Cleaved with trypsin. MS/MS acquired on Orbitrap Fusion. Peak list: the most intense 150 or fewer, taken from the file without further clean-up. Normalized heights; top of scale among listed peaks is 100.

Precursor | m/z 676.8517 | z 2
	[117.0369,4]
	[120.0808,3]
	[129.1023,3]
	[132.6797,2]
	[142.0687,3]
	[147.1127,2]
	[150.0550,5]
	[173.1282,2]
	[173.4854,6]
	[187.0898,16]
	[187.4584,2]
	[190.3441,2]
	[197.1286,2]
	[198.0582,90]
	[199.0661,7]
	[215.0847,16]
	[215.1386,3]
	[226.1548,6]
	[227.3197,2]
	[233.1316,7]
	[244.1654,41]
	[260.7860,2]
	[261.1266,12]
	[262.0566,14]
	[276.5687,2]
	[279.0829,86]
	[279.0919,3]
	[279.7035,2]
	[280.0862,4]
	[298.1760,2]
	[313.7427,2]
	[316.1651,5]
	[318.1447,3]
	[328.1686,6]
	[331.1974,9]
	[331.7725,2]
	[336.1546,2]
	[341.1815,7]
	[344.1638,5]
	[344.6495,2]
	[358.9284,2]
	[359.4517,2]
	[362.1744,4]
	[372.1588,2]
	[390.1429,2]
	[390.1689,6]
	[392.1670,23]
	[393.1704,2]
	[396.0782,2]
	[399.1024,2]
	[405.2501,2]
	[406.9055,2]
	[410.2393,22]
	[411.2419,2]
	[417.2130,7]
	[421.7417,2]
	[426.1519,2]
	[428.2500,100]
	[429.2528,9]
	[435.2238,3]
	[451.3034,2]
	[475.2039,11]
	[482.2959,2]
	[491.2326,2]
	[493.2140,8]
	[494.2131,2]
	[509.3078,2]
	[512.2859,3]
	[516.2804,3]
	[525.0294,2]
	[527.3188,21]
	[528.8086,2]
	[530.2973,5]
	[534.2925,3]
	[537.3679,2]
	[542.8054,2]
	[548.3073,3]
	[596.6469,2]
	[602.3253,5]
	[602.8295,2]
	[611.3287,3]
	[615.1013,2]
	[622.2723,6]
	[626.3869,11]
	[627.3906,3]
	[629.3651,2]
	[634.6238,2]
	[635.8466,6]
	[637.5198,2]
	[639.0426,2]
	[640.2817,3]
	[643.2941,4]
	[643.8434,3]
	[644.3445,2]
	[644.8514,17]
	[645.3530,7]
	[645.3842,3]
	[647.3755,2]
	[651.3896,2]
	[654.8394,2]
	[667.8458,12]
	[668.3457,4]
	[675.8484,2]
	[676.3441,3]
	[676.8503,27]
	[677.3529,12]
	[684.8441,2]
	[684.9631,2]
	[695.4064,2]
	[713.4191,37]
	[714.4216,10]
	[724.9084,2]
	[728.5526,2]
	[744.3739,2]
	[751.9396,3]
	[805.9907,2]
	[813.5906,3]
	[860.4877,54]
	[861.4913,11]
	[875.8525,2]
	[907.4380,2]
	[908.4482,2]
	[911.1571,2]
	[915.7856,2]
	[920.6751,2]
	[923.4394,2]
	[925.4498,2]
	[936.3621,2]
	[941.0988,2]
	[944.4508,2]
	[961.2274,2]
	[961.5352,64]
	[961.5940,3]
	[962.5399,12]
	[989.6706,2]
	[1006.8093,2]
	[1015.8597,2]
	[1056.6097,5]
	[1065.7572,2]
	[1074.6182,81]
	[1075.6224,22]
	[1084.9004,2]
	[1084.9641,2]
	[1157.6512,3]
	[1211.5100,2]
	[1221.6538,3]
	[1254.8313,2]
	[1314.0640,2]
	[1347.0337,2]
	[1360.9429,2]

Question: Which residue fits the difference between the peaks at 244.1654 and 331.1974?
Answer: It works out to 87.0320, which fits serine (S) (residue mass 87.0320).

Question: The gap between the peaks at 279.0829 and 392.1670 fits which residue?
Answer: The peaks are 113.0841 apart, matching leucine or isoleucine (L/I) with residue mass 113.0841.

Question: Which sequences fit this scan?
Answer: MM[Oxidation]LTFSVVPSPK
Assignment confidence: 98%
Not ruled out: none

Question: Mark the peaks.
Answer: y1 147.11, y2 244.17, y3 331.20, y4 428.25, y5 527.32, y6 626.39, y7 713.42, y8 860.49, y9 961.54, y10 1074.62, y11 1221.65, y11²⁺ 611.33, b2 279.08, b3 392.17, b4 493.21, b5 640.28, b8 925.45, y1-H2O 129.10, y2-H2O 226.15, y4-H2O 410.24, y5-H2O 509.31, y7-H2O 695.41, y8-H2O²⁺ 421.74, y10-H2O 1056.61, y10-H2O²⁺ 528.81, y11-CH4SO 1157.65, y11-H2O²⁺ 602.33, b2-CH4SO 215.08, b3-CH4SO 328.17, b4-H2O 475.20, b5-H2O 622.27, b8-H2O 907.44, parent-CH4SO²⁺ 644.85, parent-H2O²⁺ 667.85, parent²⁺ 676.85, VP internal 197.13, LT internal 215.14, M[Oxidation]L-CO internal 233.13, M[Oxidation]L internal 261.13, TFS-H2O internal 318.14, TFS internal 336.15, M[Oxidation]LT-H2O internal 344.16, M[Oxidation]LT internal 362.17, TFSV internal 435.22, imm. F 120.08, b2 isotope 280.09, b3 isotope 393.17, y4-H2O isotope 411.24, y4 isotope 429.25, b4 isotope 494.21, y11-H2O²⁺ isotope 602.83, y6 isotope 627.39, parent-CH4SO²⁺ isotope 645.35, parent-H2O²⁺ isotope 668.35, parent²⁺ isotope 677.35, y7 isotope 714.42, y8 isotope 861.49, b8-H2O isotope 908.45, y9 isotope 962.54, y10 isotope 1075.62

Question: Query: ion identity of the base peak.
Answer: m/z 428.2500 is y4: the last 4 residues (PSPK), charge 1+.